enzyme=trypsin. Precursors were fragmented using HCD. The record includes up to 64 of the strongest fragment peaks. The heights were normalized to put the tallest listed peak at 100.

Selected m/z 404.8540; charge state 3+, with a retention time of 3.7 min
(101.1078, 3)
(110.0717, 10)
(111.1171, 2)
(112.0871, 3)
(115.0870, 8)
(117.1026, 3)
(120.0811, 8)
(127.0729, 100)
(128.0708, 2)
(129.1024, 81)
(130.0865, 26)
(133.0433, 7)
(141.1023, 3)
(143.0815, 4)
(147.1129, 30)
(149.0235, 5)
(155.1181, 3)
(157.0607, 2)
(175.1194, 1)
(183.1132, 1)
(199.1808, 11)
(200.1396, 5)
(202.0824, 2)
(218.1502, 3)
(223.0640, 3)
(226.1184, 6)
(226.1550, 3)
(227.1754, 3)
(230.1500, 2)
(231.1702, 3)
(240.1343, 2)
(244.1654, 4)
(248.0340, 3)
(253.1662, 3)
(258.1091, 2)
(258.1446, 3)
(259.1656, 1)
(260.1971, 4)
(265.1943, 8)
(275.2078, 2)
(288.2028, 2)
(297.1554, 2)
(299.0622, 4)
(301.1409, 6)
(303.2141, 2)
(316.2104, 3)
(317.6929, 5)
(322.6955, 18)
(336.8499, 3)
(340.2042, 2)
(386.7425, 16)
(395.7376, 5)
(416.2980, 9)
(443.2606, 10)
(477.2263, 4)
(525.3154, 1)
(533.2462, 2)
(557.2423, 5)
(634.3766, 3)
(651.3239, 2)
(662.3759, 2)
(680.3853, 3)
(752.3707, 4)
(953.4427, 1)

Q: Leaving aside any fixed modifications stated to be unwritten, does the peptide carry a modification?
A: Yes. What should be reported: carbamidomethylation on C2 and carbamidomethylation on C6.

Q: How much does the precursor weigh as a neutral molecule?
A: First m/z − 1.00728, then × 3: 1211.540 Da.

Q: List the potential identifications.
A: VC[+57.0215]SNTC[+57.0215]RSTK, 99%

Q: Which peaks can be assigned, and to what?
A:
y(1)-H2O	129.1024
y(1)	147.1129
y(1)-NH3	130.0865
imm C(cam)	133.0433
y(9)^2+	557.2423
y(8)^2+	477.2263
y(6)	752.3707
imm K	101.1078
imm R-NH3	112.0871
y(5)	651.3239
y(2)-H2O	230.1500
y(8)	953.4427

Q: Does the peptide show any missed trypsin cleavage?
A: Uncut after R7; total 1.

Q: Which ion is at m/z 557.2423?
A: It is y(9)^2+ at m/z 557.2423: the last 9 residues (CSNTCRSTK), charge 2+.

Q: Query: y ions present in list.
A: y1, y5, y6, y8 and y9.

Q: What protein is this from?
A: Glucocorticoid modulatory element-binding protein 1 (Gmeb1, Q9JL60), residues 163 to 172 (other genes whose proteins hold it: 2).